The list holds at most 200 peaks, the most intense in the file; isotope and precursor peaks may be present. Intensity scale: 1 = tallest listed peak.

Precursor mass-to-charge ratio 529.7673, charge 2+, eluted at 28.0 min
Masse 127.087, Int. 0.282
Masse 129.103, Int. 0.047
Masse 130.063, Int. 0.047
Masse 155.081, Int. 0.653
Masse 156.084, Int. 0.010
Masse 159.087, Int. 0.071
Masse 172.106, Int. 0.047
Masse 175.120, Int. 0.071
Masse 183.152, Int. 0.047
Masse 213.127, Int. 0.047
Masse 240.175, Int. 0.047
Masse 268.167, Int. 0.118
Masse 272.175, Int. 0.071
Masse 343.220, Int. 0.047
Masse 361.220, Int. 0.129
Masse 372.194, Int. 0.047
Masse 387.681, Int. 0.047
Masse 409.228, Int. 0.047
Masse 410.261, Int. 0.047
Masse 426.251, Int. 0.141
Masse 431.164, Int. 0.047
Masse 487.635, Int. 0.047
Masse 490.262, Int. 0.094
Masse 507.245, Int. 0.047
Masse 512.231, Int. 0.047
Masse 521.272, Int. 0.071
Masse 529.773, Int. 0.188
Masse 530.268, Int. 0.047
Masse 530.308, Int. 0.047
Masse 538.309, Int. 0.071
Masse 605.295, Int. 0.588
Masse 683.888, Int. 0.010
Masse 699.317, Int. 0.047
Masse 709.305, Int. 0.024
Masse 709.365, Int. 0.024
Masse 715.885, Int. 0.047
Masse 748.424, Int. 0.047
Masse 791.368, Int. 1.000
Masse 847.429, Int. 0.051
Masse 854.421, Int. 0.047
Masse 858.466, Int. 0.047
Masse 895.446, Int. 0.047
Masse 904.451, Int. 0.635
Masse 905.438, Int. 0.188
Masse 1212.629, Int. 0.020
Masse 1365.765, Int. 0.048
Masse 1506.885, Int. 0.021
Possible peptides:
#1 GPLWDEVSR: high
Modifications: none
Chemical formula: C47H71N13O15
Error: +0.7 ppm
Explained intensity: 63%
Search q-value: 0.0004
Precursor neutral mass: 1057.520 Da
Residues the ladder does not order: G1-P2, V7-S8
Peaks accounted for:
m/z 127.087: a2
m/z 155.081: b2
m/z 156.084: b2 M+1
m/z 175.120: y1
m/z 268.167: b3
m/z 361.220: y3
m/z 490.262: y4
m/z 605.295: y5
m/z 791.368: y6
m/z 904.451: y7

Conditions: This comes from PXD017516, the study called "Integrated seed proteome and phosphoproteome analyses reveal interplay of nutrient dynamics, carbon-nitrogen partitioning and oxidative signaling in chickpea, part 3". The sample was prepared from Cicer arietinum. enzyme=trypsin. The peptides were measured on TripleTOF 6600.